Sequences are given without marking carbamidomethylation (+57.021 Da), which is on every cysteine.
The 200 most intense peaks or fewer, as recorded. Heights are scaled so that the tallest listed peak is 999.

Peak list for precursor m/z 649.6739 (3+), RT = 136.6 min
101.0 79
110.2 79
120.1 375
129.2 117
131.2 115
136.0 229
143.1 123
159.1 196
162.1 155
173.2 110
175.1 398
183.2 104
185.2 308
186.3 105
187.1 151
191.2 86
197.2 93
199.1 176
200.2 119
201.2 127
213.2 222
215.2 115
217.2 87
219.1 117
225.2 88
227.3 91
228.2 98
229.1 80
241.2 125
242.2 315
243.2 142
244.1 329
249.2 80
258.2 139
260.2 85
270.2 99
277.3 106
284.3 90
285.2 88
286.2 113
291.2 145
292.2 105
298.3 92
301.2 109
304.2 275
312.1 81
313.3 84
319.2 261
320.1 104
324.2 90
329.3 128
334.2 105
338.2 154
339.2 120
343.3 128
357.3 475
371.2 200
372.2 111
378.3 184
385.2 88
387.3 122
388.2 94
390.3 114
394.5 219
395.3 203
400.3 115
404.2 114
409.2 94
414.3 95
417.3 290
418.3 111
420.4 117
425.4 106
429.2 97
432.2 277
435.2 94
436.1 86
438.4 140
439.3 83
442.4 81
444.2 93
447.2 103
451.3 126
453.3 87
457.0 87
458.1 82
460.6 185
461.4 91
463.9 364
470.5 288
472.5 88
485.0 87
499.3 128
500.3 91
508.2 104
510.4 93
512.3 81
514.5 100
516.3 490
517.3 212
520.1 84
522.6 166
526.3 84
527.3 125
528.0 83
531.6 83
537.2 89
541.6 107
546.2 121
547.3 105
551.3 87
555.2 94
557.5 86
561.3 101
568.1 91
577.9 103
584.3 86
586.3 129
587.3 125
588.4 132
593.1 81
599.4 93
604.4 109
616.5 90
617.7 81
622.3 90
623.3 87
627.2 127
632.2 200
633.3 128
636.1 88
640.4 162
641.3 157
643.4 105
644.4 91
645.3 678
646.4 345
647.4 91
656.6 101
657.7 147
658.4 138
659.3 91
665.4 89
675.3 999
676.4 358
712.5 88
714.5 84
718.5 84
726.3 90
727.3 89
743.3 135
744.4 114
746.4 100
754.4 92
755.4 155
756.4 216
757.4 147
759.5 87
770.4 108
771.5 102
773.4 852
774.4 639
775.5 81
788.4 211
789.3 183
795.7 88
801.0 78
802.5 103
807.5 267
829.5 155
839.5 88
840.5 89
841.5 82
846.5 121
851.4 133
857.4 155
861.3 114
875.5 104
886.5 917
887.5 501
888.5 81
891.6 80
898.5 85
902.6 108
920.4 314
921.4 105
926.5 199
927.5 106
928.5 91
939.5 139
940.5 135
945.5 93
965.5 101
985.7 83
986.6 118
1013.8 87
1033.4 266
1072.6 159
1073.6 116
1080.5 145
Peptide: [Acetyl]-FEINELSSVIQEVLER
Est. probability: 0.70
Close rivals: -
Neutral mass: 1946.000 Da
Peak assignments:
- immonium F, 120.1
- a1, 162.1
- y1, 175.1
- a2, 291.2
- y2, 304.2
- b2, 319.2
- a3, 404.2
- y3, 417.3
- y3 isotope, 418.3
- b3, 432.2
- y4, 516.3
- y4 isotope, 517.3
- b4, 546.2
- y5, 645.3
- y5 isotope, 646.4
- b5, 675.3
- b5 isotope, 676.4
- b6-H2O, 770.4
- y6, 773.4
- b6, 788.4
- b7-H2O, 857.4
- b7, 875.5
- y7, 886.5
- y7 isotope, 887.5
- y9, 1072.6
- y9 isotope, 1073.6

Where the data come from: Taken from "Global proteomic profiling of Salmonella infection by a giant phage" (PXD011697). Sample details: organism: Salmonella enterica serovar Typhimurium; material: cells; medium: M9CA medium with glucose. Protein cleavage by trypsin. The instrument was Orbitrap Fusion Lumos. MS2 resolution: low (0.5 m/z tolerance).